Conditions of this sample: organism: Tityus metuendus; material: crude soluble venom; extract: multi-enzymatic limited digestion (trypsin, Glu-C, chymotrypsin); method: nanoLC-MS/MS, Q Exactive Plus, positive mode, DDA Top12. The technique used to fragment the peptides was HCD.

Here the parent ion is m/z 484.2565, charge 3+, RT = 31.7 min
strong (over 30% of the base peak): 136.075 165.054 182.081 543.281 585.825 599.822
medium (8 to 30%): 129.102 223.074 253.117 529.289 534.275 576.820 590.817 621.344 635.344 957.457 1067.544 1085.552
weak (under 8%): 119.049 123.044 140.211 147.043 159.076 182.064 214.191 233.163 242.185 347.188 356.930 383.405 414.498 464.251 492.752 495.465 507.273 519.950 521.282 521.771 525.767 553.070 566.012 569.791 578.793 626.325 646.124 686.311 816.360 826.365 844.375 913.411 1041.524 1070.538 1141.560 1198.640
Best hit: KLGELRDDGTIAY (prob. 99%)
Calculated monoisotopic mass: 1449.7464 Da; Explained intensity: 62%; Cleavages seen: 6 of 12; Precursor neutral mass: 1449.748 Da
Matched peaks: 182.081 = y1+, 253.117 = y2+, 242.185 = b2+, 464.251 = b8++, 492.752 = b9++, 1085.552 = b10+, 543.281 = b10++, 1198.640 = b11+, 599.822 = b11++, 635.344 = b12++, 1067.544 = b10-H2O+, 534.275 = b10-H2O++, 590.817 = b11-H2O++, 214.191 = a2+, 159.076 = int(GT), 136.075 = Y immonium